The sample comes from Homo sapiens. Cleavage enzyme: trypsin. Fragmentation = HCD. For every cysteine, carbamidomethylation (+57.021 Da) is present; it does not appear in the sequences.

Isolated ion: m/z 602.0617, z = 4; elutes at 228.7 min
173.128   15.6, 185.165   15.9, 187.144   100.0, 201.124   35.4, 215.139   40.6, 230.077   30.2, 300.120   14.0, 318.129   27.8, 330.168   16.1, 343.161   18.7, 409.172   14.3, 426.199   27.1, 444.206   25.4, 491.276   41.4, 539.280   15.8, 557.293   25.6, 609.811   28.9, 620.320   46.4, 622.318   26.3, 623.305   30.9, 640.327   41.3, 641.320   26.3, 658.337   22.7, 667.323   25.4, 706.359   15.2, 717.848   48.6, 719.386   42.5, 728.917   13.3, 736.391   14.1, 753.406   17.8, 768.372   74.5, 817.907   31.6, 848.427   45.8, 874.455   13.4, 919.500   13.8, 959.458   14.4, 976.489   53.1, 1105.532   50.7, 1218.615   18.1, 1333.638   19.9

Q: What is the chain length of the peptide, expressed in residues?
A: Length: 21 residues.

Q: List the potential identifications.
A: TLDNLTIVTTDLEQEVEGMRK (99%)

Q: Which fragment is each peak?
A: 491.276 (y4), 620.320 (y5), 719.386 (y6), 848.427 (y7), 976.489 (y8), 1105.532 (y9), 1218.615 (y10), 609.811 (y10^2+), 1333.638 (y11), 667.323 (y11^2+), 717.848 (y12^2+), 768.372 (y13^2+), 817.907 (y14^2+), 874.455 (y15^2+), 215.139 (b2), 330.168 (b3), 444.206 (b4), 557.293 (b5), 658.337 (b6), 959.458 (y8-NH3), 426.199 (b4-H2O), 539.280 (b5-H2O), 640.327 (b6-H2O), 641.320 (b6-NH3), 187.144 (a2), 173.128 (int. VT-CO), 201.124 (int. VT), 230.077 (int. DN), 300.120 (int. TTD-H2O), 318.129 (int. TTD), 343.161 (int. LDN)

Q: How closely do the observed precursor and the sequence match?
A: Against the calculated m/z of 602.0612, the error is +0.9 ppm.

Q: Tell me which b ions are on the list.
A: b2, b3, b4, b5 and b6.

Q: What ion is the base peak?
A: mz=187.144; ion=a2; description=the first 2 residues (TL), charge 1+, minus CO